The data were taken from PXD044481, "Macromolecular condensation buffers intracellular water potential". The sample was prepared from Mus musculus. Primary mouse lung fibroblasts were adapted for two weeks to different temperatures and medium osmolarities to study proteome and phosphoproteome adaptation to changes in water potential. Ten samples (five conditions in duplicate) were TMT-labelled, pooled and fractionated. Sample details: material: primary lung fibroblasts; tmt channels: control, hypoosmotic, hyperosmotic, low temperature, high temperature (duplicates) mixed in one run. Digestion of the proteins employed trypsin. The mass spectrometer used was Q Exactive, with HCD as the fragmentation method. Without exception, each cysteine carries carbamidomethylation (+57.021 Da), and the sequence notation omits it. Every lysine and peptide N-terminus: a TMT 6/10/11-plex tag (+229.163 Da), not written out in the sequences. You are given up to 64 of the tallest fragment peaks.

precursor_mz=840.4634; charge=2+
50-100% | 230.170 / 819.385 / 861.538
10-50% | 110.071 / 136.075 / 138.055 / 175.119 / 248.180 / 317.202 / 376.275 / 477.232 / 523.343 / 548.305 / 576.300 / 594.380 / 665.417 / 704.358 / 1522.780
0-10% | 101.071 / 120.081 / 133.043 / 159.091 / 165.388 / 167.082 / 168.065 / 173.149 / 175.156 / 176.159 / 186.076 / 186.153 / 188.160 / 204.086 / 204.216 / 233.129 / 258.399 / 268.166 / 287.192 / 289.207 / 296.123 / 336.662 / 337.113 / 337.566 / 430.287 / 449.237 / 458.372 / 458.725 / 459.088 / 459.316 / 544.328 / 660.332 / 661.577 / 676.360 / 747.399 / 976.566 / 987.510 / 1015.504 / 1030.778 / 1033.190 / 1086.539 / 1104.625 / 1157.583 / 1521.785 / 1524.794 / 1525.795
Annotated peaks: y1 376.275; y2 523.343; y3 594.380; y4 665.417; y6 861.538; y7 976.566; y8 1104.625; b1 317.202; b2 477.232; b3 576.300; b4 704.358; b5 819.385; b7 1015.504; b8 1086.539; b9 1157.583; a1 289.207; a2 449.237; a3 548.305; a4 676.360; a7 987.510; int PVA 268.166; imm Q 101.071; imm F 120.081; imm C(cam) 133.043; intact tag 230.170
Sequences that fit:
1. SCVQDPVAAFK (confidence 99%)
Formula: C69[13C]8H124N16[15N]2O21S; Calculated monoisotopic mass: 1678.9118 Da; Precursor error: +0.3 ppm; Bond coverage: 9 of 10; Protein: Protein TANC1 (Tanc1, Q0VGY8); Measured neutral mass: 1678.912 Da; Order taken from the database: P6-V7